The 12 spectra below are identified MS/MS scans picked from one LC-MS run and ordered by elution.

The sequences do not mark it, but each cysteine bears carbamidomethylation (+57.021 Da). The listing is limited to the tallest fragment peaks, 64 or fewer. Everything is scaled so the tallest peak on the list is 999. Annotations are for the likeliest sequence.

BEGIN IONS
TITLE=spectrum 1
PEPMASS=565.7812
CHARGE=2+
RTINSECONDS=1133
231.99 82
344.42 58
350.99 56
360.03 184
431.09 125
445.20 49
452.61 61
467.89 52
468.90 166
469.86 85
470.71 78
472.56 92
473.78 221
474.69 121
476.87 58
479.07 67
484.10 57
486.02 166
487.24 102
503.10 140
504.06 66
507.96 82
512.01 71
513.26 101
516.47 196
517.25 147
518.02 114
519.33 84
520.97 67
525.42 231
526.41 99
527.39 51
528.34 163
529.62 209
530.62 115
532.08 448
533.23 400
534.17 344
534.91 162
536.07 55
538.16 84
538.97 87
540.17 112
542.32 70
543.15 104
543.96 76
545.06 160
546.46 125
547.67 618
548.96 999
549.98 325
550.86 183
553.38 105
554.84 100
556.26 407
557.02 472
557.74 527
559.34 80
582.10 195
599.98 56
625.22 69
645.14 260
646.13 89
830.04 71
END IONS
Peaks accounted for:
y2: 231.99
y3: 360.03
y4: 431.09
y5: 532.08
y6: 645.14
y9^2: 472.56
b5: 486.02
b6-NH3: 582.10
p-H2O^2: 557.02
y6 isotope: 646.13
Top candidate: GENNAITAQGR [near certain, 99%]
Formula: C44H75N17O18
Mass error: +0.2 ppm
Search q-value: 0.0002

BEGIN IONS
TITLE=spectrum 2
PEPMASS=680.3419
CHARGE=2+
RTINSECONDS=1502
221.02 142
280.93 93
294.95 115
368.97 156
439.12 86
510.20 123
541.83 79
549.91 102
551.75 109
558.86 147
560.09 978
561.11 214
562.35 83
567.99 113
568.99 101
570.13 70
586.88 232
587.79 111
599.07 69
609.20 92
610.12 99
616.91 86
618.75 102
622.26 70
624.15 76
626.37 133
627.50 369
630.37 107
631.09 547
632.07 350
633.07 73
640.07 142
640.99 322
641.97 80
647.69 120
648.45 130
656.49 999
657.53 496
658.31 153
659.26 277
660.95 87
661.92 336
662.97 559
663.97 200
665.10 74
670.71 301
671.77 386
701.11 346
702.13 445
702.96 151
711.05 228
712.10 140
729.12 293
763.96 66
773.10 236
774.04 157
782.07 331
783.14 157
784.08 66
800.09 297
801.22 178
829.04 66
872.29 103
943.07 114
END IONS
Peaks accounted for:
y5: 560.09
y6: 631.09
y7: 702.13
y8: 773.10
y9: 872.29
y10: 943.07
b6: 586.88
b8: 729.12
b9: 800.09
b7-H2O: 640.07
b8-H2O: 711.05
y5 isotope: 561.11
b6 isotope: 587.79
y7 isotope: 702.96
b9 isotope: 801.22
Top candidate: TVSEAVAAAPDNSK [very likely, 90%]
Formula: C56H94N16O23
Mass error: +1.1 ppm
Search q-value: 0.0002

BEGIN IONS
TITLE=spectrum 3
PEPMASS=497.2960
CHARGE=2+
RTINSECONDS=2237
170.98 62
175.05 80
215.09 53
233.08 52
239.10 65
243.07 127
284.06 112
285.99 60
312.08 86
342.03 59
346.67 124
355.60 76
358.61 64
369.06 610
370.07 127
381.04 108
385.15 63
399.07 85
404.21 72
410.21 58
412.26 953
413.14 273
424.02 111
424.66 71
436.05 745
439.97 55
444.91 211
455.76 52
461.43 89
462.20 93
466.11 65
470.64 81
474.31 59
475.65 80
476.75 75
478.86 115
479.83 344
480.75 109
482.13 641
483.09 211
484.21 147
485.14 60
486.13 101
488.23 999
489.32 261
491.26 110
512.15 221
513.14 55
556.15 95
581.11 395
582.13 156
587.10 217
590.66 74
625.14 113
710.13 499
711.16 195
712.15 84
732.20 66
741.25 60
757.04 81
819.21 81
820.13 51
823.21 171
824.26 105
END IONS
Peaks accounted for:
y1: 175.05
y2: 312.08
y3: 369.06
y4: 482.13
y5: 581.11
y6: 710.13
y6^2: 355.60
y7: 823.21
y7^2: 412.26
b2: 170.98
b3: 284.06
b5: 512.15
b6: 625.14
b8: 819.21
a4: 385.15
p-H2O^2: 488.23
y3 isotope: 370.07
y4 isotope: 483.09
b5 isotope: 513.14
y5 isotope: 582.13
y6 isotope: 711.16
b8 isotope: 820.13
y7 isotope: 824.26
Top candidate: GIIEVIGHR [near certain, 99%]
Formula: C44H76N14O12
Mass error: +0.7 ppm
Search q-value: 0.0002

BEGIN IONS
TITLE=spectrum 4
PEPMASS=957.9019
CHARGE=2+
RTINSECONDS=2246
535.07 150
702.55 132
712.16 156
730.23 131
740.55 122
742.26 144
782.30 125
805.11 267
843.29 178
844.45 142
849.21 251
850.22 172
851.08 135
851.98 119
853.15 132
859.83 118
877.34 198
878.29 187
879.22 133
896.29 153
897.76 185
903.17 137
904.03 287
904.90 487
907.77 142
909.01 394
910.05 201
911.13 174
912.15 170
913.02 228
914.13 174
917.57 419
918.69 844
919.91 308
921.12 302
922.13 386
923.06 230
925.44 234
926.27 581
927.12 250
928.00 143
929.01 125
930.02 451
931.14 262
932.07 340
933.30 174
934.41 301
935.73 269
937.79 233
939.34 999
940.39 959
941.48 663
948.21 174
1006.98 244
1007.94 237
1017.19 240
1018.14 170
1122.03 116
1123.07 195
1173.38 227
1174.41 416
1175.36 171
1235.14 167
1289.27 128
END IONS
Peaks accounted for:
y4: 535.07
y7: 849.21
y9: 1006.98
y10: 1122.03
y11: 1235.14
y7 isotope: 850.22
Top candidate: FGEQAM[+15.9949]LDSANEAEACR [very likely, 90%]
Formula: C76H119N23O31S2
Mass error: +0.5 ppm
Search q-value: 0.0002

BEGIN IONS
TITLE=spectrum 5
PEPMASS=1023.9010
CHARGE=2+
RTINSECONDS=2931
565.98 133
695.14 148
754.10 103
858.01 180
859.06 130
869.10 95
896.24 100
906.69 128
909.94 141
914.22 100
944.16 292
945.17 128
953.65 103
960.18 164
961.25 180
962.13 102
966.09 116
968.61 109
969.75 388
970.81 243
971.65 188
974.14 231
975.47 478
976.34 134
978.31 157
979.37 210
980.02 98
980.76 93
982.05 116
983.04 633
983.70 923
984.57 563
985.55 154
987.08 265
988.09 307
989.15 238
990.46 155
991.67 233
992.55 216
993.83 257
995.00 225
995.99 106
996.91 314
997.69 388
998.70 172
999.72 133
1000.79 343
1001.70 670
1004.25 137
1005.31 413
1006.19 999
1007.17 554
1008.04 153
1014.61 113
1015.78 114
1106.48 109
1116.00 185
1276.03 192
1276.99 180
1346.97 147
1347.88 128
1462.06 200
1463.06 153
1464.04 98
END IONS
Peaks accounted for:
y4: 565.98
y5: 695.14
y6: 858.01
y7: 987.08
y8: 1116.00
y9: 1276.03
y11: 1462.06
y15^2: 966.09
b7-NH3: 754.10
p-H2O^2: 1014.61
y9 isotope: 1276.99
y11 isotope: 1463.06
Top candidate: DLNELDACEEYEDEM[+15.9949]R [very likely, 90%]
Formula: C81H123N21O37S2
Mass error: +2.2 ppm
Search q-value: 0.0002

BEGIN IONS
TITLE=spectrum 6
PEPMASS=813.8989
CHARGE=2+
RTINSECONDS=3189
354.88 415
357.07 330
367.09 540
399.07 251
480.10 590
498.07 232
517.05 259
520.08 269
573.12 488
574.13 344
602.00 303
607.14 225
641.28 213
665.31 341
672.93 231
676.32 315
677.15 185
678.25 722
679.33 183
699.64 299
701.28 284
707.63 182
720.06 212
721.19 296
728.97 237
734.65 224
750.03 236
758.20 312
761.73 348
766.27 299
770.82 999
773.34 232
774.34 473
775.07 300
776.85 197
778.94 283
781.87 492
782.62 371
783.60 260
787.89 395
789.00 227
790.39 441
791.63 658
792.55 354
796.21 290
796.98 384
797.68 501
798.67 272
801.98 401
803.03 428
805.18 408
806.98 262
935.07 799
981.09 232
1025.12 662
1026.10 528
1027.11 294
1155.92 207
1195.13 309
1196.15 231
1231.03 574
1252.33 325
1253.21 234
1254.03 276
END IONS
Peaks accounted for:
y3: 357.07
y4: 520.08
y5: 607.14
y6: 678.25
p-H2O^2: 805.18
y6 isotope: 679.33
Top candidate: TGICGIAM[+15.9949]EASYPIK [near certain, 99%]
Formula: C70H115N17O23S2
Mass error: +2.4 ppm
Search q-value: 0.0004

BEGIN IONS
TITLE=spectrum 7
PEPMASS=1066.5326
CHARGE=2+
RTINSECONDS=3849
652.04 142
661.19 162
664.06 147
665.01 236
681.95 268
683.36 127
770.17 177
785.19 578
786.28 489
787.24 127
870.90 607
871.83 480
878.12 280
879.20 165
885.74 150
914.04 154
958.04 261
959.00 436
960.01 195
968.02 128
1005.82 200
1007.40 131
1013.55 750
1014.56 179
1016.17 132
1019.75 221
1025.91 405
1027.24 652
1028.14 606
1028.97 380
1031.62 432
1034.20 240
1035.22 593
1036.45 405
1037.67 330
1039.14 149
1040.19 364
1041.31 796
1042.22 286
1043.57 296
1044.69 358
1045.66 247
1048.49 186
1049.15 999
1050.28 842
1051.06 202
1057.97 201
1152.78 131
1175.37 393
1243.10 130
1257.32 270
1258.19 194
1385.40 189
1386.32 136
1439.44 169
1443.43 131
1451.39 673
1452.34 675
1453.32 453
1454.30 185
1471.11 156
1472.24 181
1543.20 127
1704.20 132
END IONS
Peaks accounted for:
y6: 770.17
b6: 661.19
b10-H2O: 1043.57
Top candidate: YAEILASQGQLSTAM[+15.9949]EYLK [very likely, 90%]
Formula: C94H150N22O32S
Mass error: -0.0 ppm
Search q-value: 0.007

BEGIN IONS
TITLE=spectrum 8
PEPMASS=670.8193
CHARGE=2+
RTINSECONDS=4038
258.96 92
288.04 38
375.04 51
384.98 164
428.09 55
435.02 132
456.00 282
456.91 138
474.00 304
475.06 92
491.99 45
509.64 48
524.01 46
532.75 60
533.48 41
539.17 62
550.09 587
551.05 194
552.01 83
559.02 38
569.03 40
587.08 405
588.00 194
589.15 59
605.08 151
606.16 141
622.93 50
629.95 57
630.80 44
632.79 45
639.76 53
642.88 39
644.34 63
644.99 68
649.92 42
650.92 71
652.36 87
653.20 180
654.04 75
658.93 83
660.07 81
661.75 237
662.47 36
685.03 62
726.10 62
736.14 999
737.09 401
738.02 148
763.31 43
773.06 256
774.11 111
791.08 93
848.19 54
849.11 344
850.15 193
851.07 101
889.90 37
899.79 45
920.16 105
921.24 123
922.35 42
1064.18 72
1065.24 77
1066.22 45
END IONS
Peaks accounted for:
y2: 288.04
y3: 435.02
y4: 550.09
y5: 736.14
y6: 849.11
y7: 920.16
y9^2: 532.75
b5: 491.99
b6: 605.08
b7: 791.08
b2-H2O: 258.96
b5-H2O: 474.00
b6-H2O: 587.08
p-H2O^2: 661.75
b5-H2O isotope: 475.06
y4 isotope: 551.05
b6-H2O isotope: 588.00
y5 isotope: 737.09
y6 isotope: 850.15
Top candidate: EFGSALWDM[+15.9949]IR [near certain, 99%]
Formula: C60H89N15O18S
Mass error: +0.7 ppm
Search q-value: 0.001

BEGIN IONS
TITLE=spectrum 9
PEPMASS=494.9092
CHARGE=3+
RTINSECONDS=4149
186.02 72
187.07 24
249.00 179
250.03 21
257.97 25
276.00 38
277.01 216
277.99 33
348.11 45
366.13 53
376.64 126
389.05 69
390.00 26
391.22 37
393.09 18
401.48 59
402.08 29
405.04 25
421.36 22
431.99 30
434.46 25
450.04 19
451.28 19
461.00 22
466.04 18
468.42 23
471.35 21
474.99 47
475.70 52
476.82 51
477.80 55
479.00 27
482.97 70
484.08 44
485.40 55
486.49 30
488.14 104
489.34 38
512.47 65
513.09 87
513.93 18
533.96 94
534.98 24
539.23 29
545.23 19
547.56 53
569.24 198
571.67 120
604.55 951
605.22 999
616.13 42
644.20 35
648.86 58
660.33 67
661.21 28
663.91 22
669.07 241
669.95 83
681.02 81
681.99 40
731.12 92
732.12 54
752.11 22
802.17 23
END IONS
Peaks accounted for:
y2: 276.00
y3: 389.05
y4: 488.14
y5: 616.13
y6: 731.12
y7: 802.17
y7^2: 401.48
y8^2: 474.99
b4: 405.04
b5: 533.96
b6: 681.02
b7: 752.11
b7^2: 376.64
b10^2: 547.56
b11^2: 604.55
b12^2: 669.07
y3 isotope: 390.00
y4 isotope: 489.34
b5 isotope: 534.98
b6 isotope: 681.99
y6 isotope: 732.12
Top candidate: ADAFEFADQVLEK [near certain, 99%]
Formula: C67H99N15O23
Mass error: +1.3 ppm
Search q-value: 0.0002

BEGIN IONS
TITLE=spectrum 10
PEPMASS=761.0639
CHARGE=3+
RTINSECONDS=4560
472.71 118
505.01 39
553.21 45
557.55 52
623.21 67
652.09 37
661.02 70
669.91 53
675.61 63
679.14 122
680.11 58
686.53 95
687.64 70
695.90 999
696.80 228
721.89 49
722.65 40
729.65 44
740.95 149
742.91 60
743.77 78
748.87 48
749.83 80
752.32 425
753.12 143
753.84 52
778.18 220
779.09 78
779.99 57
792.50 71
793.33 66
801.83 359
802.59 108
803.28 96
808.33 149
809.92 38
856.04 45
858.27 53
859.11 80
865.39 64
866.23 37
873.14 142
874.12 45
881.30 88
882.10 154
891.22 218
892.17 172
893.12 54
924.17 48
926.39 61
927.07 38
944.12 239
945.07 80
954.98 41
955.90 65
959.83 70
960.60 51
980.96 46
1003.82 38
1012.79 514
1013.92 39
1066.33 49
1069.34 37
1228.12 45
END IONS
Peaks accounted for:
y6: 652.09
y8: 881.30
y11: 1066.33
y15^2: 695.90
y16^2: 752.32
y17^2: 801.83
y18^2: 858.27
b6: 679.14
b7: 778.18
b8: 891.22
b6 isotope: 680.11
b7 isotope: 779.09
Top candidate: SSYDLIVLPGGLGGAQTFAASEK [very likely, 90%]
Formula: C102H161N25O34
Mass error: +2.7 ppm
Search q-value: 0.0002

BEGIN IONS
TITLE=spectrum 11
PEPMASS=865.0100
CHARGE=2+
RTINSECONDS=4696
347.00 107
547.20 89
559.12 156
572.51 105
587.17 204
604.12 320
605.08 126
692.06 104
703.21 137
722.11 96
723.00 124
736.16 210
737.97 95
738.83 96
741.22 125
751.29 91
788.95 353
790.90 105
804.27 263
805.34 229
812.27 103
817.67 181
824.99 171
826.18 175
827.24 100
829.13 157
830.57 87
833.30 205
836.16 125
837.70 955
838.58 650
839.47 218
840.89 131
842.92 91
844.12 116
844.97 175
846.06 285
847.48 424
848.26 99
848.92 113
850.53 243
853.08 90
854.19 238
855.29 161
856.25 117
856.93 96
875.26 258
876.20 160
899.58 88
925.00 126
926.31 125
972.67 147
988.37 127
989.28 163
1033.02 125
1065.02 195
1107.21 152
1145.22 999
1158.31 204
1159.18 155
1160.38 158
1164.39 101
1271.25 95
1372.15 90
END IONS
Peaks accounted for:
y3: 347.00
y5: 547.20
y6: 604.12
y7: 703.21
y8: 804.27
y9: 875.26
y10: 988.37
b8: 741.22
b9: 854.19
y6-NH3: 587.17
b13-H2O: 1164.39
y6 isotope: 605.08
b9 isotope: 855.29
y9 isotope: 876.20
Top candidate: IGASEIGLLATVGVTSLK [very likely, 90%]
Formula: C77H137N19O25
Mass error: +1.2 ppm
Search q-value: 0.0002

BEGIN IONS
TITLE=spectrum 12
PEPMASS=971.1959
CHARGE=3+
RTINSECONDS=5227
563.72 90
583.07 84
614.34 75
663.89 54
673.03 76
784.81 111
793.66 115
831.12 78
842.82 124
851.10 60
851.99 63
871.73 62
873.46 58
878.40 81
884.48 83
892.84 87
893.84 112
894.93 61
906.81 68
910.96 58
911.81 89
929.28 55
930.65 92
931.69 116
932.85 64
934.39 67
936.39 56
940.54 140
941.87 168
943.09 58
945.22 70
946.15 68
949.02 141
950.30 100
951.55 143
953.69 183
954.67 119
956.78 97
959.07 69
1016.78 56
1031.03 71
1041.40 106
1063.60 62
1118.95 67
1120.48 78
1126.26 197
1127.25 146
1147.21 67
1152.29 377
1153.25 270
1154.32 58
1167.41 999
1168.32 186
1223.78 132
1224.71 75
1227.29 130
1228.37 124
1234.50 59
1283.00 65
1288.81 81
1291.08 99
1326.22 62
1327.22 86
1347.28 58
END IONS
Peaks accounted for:
y11^2: 614.34
y12^2: 663.89
y19^2: 1041.40
y25^2: 1326.22
b15^2: 793.66
b16^2: 842.82
b17^2: 893.84
b18^2: 941.87
b20^2: 1063.60
b24^2: 1291.08
b17-H2O^2: 884.48
Top candidate: FLEGIIGTPQITDSIVTPENVEILGQK [very likely, 90%]
Formula: C131H215N31O43
Mass error: +2.4 ppm
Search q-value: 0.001

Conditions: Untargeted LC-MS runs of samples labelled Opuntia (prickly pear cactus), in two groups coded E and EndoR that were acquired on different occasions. Proteolysis was carried out with trypsin. Spectra were acquired by CID fragmentation. MS2 resolution: low (0.5 m/z tolerance).